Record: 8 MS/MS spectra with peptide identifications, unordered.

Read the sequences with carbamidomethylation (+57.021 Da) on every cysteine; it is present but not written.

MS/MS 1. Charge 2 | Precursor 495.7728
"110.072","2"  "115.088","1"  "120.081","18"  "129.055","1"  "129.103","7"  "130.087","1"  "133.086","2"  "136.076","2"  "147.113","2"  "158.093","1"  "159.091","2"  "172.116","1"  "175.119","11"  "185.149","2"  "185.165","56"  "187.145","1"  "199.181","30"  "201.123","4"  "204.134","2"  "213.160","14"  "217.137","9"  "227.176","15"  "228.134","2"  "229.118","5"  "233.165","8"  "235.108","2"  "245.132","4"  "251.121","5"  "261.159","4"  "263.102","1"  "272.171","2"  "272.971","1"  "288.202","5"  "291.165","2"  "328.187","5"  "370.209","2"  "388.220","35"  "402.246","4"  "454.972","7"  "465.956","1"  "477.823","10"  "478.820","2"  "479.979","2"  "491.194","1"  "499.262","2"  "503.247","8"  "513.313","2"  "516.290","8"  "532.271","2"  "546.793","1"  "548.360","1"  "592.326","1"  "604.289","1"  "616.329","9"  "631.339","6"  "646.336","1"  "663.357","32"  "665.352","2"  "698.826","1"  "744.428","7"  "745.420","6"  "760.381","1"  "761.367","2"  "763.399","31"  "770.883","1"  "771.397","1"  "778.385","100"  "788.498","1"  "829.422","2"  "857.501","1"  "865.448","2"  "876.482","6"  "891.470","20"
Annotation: 175.12 is y1; 288.20 is y2; 402.25 is y3; 516.29 is y4; 663.36 is y5; 778.39 is y6; 891.47 is y7; 213.16 is b2; 328.19 is b3; 158.09 is y1-NH3; 499.26 is y4-NH3; 646.34 is y5-NH3; 760.38 is y6-H2O; 185.17 is a2; 201.12 is internal-LD-CO; 228.13 is internal-NI; 229.12 is internal-LD; 235.11 is internal-DF-CO; 263.10 is internal-DF; 120.08 is imm(F)
Possible peptides: {"VLDFNNIR": 0.99}
PTMs: none; Intensity explained: 52%

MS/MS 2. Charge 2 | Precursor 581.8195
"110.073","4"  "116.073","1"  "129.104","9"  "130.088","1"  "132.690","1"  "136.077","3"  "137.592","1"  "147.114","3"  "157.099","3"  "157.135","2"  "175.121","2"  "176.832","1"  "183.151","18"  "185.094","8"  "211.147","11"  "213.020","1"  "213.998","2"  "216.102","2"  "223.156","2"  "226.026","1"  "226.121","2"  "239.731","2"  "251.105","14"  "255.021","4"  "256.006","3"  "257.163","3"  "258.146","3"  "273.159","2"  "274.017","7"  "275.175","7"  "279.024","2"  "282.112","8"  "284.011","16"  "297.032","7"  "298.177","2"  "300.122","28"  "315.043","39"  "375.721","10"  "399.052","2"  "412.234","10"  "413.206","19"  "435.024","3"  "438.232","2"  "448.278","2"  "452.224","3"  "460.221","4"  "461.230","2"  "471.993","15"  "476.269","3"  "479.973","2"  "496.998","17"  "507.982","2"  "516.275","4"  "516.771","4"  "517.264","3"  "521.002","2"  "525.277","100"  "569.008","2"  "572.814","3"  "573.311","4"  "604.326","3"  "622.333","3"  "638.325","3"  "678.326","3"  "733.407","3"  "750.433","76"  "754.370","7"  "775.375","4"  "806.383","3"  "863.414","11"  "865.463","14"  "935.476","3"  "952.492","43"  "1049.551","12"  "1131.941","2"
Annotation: 147.11 is y1; 275.18 is y2; 412.23 is y3; 750.43 is y6; 375.72 is y6^2; 865.46 is y7; 952.49 is y8; 1049.55 is y9; 525.28 is y9^2; 211.15 is b2; 298.18 is b3; 413.21 is b4; 638.33 is b6; 129.10 is y1-H2O; 130.09 is y1-NH3; 257.16 is y2-H2O; 258.15 is y2-NH3; 733.41 is y6-NH3; 935.48 is y8-NH3; 516.28 is y9-H2O^2; 183.15 is a2; 572.81 is precursor-H2O^2; 573.31 is precursor-NH3^2; 157.10 is internal-PS-CO; 185.09 is internal-PS; 226.12 is internal-PQ; 282.11 is internal-PSD-H2O; 300.12 is internal-PSD; 476.27 is internal-PQLH; 604.33 is internal-PQLHQ; 110.07 is imm(H)
Possible peptides: {"LPSDPQLHQK": 0.99}
PTMs: none; Intensity explained: 66%

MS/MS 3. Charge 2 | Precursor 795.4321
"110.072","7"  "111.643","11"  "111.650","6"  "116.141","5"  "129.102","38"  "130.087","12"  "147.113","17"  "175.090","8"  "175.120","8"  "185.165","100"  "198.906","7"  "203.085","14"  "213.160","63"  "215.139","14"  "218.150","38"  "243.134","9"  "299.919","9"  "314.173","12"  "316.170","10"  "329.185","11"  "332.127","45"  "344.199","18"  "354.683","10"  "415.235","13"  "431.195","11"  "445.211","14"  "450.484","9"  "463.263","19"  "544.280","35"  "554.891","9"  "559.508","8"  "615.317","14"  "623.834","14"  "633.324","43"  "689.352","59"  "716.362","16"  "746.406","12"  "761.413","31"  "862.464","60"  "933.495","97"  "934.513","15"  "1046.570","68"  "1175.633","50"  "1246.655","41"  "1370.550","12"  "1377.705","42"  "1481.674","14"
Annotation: 633.32 is y5; 761.41 is y6; 862.46 is y7; 933.50 is y8; 1046.57 is y9; 1175.63 is y10; 1246.66 is y11; 623.83 is y11^2; 1377.71 is y12; 689.35 is y12^2; 213.16 is b2; 344.20 is b3; 415.24 is b4; 544.28 is b5; 615.32 is y5-H2O; 185.17 is a2; 175.09 is internal-MA-CO; 203.09 is internal-MA; 215.14 is internal-EL-CO; 243.13 is internal-EL; 332.13 is internal-MAE
Possible peptides: {"VIMAELATKNSKWV": 0.90}
PTMs: none; Intensity explained: 71%

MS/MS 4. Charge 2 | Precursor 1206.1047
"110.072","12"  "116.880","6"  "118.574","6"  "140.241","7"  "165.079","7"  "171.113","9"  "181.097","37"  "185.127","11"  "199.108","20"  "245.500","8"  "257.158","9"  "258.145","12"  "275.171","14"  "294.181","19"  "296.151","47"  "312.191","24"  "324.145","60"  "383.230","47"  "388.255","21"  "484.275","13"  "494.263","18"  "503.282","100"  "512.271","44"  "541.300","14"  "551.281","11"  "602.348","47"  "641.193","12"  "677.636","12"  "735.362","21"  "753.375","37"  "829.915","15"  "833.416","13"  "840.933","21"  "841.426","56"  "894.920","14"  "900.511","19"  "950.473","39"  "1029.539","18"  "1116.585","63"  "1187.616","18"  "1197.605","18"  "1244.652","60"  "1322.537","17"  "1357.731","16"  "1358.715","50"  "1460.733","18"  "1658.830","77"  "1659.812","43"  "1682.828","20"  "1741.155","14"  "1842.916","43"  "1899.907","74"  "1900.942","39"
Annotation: 275.17 is y2; 388.26 is y3; 503.28 is y4; 602.35 is y5; 900.51 is y8; 1029.54 is y9; 1116.59 is y10; 1187.62 is y11; 1244.65 is y12; 1460.73 is y14; 1658.83 is y16; 829.92 is y16^2; 1842.92 is y18; 1899.91 is y19; 950.47 is y19^2; 199.11 is b2; 312.19 is b3; 383.23 is b4; 512.27 is b5; 753.38 is b8; 257.16 is y2-H2O; 258.15 is y2-NH3; 181.10 is b2-H2O; 294.18 is b3-H2O; 494.26 is b5-H2O; 551.28 is b6-H2O; 735.36 is b8-H2O; 171.11 is a2; 484.28 is a5; 1197.61 is precursor-NH3^2; 185.13 is internal-IA
Possible peptides: {"PTIAEGPSPTSEGASEANLVDLQK": 0.99}
PTMs: none; Intensity explained: 66%

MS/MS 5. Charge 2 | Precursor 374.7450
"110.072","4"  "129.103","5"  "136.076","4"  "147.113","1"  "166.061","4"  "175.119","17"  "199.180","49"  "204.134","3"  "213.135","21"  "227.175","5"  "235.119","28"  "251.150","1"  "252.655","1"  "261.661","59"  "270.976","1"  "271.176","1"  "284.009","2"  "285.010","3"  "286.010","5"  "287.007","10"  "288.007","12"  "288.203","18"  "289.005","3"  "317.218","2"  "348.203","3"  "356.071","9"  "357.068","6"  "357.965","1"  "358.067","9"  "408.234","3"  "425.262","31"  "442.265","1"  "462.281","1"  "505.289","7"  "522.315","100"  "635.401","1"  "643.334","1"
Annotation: 175.12 is y1; 288.20 is y2; 425.26 is y3; 522.32 is y4; 261.66 is y4^2; 635.40 is y5; 227.18 is b2; 271.18 is y2-NH3; 408.23 is y3-NH3; 505.29 is y4-NH3; 199.18 is a2; 235.12 is internal-PH; 251.15 is internal-HI; 348.20 is internal-LPH; 110.07 is imm(H)
Possible peptides: {"LLPHIR": 0.85}
PTMs: none; Intensity explained: 75%

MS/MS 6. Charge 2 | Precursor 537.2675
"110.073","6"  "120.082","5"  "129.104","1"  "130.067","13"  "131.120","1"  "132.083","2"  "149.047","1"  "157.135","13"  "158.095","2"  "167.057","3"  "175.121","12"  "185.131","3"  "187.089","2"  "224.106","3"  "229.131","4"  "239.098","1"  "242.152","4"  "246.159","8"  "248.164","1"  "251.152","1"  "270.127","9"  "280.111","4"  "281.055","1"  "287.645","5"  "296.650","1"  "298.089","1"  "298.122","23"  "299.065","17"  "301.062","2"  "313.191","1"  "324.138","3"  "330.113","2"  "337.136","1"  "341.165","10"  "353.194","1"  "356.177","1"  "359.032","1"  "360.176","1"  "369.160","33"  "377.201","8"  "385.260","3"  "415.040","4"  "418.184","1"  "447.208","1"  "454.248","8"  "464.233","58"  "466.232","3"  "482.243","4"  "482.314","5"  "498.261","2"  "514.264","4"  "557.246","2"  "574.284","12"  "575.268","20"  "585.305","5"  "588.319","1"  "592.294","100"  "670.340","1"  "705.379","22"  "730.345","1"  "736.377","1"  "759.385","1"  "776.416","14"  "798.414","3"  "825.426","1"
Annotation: 175.12 is y1; 246.16 is y2; 377.20 is y3; 464.23 is y4; 592.29 is y5; 296.65 is y5^2; 705.38 is y6; 353.19 is y6^2; 776.42 is y7; 298.12 is b2; 369.16 is b3; 482.24 is b4; 158.10 is y1-NH3; 229.13 is y2-NH3; 360.18 is y3-NH3; 447.21 is y4-NH3; 224.11 is y4-NH3^2; 574.28 is y5-H2O; 575.27 is y5-NH3; 287.65 is y5-H2O^2; 759.39 is y7-NH3; 280.11 is b2-H2O; 270.13 is a2; 341.17 is a3; 454.25 is a4; 157.14 is internal-AI-CO; 185.13 is internal-AI; 242.15 is internal-IQ; 313.19 is internal-AIQ
Possible peptides: {"(pyro)-QWAIQSMAR": 0.99}
PTMs: cyclisation to pyroglutamate on the N-terminus; Intensity explained: 78%

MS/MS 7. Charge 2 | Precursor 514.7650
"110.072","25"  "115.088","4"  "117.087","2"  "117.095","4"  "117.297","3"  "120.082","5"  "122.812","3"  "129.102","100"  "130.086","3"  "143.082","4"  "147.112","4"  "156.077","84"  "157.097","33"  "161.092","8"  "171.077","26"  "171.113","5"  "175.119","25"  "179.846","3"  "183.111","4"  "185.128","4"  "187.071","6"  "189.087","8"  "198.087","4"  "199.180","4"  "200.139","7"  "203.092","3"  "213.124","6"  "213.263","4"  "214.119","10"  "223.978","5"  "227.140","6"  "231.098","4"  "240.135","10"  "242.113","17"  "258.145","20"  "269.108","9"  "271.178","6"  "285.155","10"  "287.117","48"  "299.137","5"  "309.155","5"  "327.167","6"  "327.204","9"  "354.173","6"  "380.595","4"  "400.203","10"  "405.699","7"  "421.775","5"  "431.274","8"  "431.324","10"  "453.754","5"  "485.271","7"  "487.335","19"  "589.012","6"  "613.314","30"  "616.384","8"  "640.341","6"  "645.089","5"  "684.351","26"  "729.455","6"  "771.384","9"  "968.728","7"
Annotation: 156.08 is y1; 287.12 is y2; 400.20 is y3; 613.31 is y5; 684.35 is y6; 771.38 is y7; 157.10 is b2; 258.15 is b3; 269.11 is y2-H2O; 240.14 is b3-H2O; 327.17 is b4-H2O; 129.10 is a2; 161.09 is internal-TS-CO; 171.08 is internal-TS-H2O; 171.11 is internal-AV; 189.09 is internal-TS; 214.12 is internal-VN; 285.16 is internal-AVN; 327.20 is internal-VNI; 110.07 is imm(H)
Possible peptides: {"GVTSAVNIMH": 0.99}
PTMs: none; Intensity explained: 65%

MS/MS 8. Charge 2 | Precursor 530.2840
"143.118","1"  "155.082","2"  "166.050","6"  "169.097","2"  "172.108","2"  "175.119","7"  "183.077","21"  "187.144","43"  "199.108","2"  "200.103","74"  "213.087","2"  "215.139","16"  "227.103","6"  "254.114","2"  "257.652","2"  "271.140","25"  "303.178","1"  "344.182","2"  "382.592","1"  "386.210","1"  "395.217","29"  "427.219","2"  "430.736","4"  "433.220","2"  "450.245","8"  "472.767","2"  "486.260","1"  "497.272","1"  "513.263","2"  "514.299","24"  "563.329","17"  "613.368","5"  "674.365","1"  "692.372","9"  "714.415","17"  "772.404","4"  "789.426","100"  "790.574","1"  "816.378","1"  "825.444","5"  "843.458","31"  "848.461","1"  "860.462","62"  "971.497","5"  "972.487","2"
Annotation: 175.12 is y1; 303.18 is y2; 450.25 is y3; 563.33 is y4; 692.37 is y5; 789.43 is y6; 395.22 is y6^2; 860.46 is y7; 430.74 is y7^2; 200.10 is b2; 271.14 is b3; 433.22 is y3-NH3; 674.37 is y5-H2O; 772.40 is y6-NH3; 386.21 is y6-H2O^2; 971.50 is y8-NH3; 183.08 is b2-NH3; 254.11 is b3-NH3; 172.11 is a2; 169.10 is internal-AP; 199.11 is internal-PE-CO; 227.10 is internal-PE
Possible peptides: {"AQAPEIFQR": 0.99}
PTMs: none; Intensity explained: 69%

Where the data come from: Sample origin: Homo sapiens. Ions fragmented via HCD.